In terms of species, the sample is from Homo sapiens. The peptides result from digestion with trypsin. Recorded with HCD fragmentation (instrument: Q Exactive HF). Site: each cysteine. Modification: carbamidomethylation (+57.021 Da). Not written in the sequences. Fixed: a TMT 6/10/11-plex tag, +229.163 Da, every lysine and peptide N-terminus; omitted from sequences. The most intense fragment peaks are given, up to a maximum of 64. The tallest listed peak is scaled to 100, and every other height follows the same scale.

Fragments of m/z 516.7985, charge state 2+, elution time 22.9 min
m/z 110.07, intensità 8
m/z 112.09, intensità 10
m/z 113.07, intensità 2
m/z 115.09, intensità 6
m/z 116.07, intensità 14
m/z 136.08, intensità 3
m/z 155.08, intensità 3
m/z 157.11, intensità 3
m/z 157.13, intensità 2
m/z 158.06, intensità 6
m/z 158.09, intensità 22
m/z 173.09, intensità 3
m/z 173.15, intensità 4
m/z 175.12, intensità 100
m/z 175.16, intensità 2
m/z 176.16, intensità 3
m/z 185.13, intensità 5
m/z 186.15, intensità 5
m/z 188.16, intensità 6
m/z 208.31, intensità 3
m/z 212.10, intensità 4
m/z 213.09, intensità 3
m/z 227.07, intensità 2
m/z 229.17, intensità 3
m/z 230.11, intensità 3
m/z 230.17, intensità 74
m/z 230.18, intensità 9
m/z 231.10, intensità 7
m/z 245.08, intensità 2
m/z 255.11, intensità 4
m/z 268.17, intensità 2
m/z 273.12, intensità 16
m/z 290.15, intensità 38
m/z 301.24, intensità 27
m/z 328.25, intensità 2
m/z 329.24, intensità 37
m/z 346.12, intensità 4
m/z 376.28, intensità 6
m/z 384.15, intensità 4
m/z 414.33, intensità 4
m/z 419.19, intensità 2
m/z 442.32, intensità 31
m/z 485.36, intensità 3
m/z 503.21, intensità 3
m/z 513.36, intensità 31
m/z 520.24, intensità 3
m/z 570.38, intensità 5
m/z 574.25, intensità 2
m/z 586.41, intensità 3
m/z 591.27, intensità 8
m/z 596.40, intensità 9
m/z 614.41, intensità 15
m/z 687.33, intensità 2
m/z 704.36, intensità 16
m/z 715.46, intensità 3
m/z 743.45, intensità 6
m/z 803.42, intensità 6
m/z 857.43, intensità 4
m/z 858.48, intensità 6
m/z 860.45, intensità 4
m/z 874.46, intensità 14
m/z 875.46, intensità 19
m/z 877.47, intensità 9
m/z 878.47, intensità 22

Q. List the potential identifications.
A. VLATEDR 0.99

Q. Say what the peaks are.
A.
  112.09 R-NH3 immonium
  155.08 internal AT-H2O
  157.11 y1-H2O
  157.13 internal LA-CO
  158.09 y1-NH3
  173.09 internal AT
  175.12 y1
  185.13 internal LA
  213.09 internal TE-H2O
  227.07 internal ED-H2O
  230.17 whole tag
  231.10 internal TE
  245.08 internal ED
  273.12 y2-NH3
  290.15 y2
  301.24 a1
  329.24 b1
  346.12 internal TED
  414.33 a2
  419.19 y3
  442.32 b2
  485.36 a3
  503.21 y4-NH3
  513.36 b3
  520.24 y4
  574.25 y5-NH3
  586.41 a4
  591.27 y5
  596.40 b4-H2O
  614.41 b4
  687.33 y6-NH3
  704.36 y6
  715.46 a5
  743.45 b5
  858.48 b6

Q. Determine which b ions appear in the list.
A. b1, b2, b3, b4, b5 and b6.